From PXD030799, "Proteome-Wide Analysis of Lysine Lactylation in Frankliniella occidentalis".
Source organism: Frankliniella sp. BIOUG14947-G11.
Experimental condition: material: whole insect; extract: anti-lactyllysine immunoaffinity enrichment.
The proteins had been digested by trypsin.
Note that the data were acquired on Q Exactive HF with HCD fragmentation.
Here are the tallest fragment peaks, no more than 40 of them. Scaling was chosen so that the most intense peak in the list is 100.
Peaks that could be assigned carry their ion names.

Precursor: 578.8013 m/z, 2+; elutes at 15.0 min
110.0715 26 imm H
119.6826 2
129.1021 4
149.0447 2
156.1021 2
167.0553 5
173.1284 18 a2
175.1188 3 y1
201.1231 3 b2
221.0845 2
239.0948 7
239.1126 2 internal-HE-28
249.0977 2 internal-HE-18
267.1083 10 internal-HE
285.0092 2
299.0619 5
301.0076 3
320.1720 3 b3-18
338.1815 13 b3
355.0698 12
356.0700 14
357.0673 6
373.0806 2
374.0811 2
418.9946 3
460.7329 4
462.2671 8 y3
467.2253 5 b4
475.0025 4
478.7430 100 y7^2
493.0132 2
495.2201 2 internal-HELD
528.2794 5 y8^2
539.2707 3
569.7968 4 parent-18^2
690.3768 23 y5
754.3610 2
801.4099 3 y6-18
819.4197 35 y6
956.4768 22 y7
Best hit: TVHELDK[Carboxymethyl]TR
Match probability: 75%
Other candidates: n/a
Neutral mass: 1155.588 Da